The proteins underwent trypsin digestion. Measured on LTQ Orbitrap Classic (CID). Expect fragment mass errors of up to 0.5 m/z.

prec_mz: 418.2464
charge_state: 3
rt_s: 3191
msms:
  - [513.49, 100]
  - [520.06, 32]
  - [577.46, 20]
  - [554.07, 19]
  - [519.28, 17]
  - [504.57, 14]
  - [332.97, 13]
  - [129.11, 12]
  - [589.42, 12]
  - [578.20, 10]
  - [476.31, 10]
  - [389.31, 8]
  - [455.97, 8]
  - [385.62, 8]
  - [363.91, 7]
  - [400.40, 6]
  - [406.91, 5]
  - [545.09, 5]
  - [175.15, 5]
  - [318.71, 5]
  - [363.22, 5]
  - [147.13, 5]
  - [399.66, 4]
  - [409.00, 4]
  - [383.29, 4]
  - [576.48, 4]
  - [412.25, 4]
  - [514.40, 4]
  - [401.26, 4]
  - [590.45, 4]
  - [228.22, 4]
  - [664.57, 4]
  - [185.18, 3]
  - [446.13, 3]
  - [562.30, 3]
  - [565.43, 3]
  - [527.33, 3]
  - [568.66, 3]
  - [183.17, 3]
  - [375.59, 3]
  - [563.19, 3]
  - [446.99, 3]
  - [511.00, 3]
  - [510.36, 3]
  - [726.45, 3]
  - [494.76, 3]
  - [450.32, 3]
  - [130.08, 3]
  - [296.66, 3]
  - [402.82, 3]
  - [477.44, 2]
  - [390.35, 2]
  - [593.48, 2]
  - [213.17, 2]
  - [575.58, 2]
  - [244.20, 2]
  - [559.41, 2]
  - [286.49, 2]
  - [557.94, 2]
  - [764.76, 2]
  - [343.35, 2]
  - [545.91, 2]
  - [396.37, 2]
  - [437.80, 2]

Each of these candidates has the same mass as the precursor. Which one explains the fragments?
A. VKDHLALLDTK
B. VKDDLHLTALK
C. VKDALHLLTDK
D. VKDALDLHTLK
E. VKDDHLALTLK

Result: C, VKDALHLLTDK. Ion matches (b and y): 15 for A, 9 for B, 17 for C, 11 for D and 10 for E.

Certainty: near certain, 99%
Peaks accounted for: 147.13 [y1], 363.22 [y3], 476.31 [y4], 589.42 [y5], 726.45 [y6], 455.97 [y8(2+)], 513.49 [y9(2+)], 577.46 [y10(2+)], 228.22 [b2], 527.33 [b5], 332.97 [b6(2+)], 389.31 [b7(2+)], 554.07 [b10(2+)], 129.11 [y1-H2O], 504.57 [y9-H2O(2+)], 477.44 [y4 isotope], 590.45 [y5 isotope]